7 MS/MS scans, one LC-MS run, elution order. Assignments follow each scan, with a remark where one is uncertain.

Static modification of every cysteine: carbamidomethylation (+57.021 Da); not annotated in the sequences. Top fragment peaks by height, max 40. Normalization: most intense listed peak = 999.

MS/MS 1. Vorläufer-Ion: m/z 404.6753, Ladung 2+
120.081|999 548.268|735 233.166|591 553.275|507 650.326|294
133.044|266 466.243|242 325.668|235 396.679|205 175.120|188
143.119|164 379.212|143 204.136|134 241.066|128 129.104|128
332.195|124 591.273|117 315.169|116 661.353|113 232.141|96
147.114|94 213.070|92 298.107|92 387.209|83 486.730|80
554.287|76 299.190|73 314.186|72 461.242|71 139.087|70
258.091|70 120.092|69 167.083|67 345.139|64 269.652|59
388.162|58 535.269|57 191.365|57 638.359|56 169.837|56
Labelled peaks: no ion series assigned
Candidate peptides: no confident match

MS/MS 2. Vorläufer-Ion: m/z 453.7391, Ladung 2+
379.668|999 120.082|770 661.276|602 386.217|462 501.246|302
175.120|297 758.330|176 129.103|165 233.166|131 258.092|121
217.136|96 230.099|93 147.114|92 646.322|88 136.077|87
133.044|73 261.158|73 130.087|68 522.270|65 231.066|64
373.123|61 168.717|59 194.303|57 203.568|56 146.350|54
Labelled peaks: {"y1 +K": 147.114, "b2 +FL": 261.158, "b5 +EQQ": 646.322, "y1-H2O": 129.103, "y1-NH3": 130.087, "a2": 233.166, "imm. F": 120.082}
Candidate peptides: {"FLEQQNK": "toss-up, 55%"}

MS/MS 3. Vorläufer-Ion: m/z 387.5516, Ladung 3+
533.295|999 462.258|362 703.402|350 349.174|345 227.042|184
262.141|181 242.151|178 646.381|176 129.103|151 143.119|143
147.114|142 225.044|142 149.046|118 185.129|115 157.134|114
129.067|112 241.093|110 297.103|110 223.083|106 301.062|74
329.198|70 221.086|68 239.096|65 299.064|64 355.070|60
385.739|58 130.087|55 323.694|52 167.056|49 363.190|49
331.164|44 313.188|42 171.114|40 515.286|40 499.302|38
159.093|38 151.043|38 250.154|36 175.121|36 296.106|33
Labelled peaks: {"y1 +K": 147.114, "y2 +D": 262.141, "y3 +T": 363.190, "b4": 499.302, "b4++": 250.154, "y1-H2O": 129.103, "y1-NH3": 130.087, "imm. W": 159.093}
Candidate peptides: {"RKVDWLTDK": "likely, 80%"}

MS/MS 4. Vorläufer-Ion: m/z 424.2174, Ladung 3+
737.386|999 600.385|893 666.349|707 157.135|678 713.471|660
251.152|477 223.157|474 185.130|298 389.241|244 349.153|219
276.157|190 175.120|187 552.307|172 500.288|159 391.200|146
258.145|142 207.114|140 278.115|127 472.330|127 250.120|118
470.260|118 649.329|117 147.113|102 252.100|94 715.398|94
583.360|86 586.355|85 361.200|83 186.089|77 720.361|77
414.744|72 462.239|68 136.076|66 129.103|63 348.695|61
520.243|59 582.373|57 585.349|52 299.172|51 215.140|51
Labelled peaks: no ion series assigned
Candidate peptides: none found

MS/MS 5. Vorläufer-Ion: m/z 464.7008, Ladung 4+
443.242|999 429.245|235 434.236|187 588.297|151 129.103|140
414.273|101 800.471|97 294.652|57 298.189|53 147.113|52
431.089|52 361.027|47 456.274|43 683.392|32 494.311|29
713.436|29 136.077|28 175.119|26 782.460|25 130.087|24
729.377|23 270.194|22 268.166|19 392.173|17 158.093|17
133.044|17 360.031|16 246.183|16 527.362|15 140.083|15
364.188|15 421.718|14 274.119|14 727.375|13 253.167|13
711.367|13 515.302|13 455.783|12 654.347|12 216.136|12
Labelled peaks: no ion series assigned
Candidate peptides: unknown
Seems to contain ions of: KSWIPAVK, 2+, precursor 464.78. Ions: y1 147.113, b2 216.136, y2 246.183, y4 414.273, b4 515.302, b6 683.392, y6 713.436, b7 782.460, y7 800.471

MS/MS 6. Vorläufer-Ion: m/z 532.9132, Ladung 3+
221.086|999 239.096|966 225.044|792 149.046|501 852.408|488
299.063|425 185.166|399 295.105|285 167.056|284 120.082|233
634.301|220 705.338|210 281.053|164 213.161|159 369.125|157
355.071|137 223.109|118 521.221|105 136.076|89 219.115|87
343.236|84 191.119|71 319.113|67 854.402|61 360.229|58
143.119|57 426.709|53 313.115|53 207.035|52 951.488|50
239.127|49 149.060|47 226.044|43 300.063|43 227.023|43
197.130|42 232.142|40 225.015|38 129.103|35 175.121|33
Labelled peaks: no ion series assigned
Candidate peptides: not identified

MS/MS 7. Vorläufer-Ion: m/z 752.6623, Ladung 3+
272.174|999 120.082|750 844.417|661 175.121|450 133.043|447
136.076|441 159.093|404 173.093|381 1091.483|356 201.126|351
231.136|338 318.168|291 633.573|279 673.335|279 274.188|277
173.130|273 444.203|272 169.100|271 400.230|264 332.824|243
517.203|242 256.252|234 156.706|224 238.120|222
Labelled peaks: no ion series assigned
Candidate peptides: unknown

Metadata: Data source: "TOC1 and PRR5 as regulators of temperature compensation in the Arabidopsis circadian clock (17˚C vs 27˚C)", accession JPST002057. The sample under study is from Arabidopsis thaliana. The proteins were cleaved with trypsin. Precursors were fragmented using HCD; instrument: Orbitrap Exploris 480.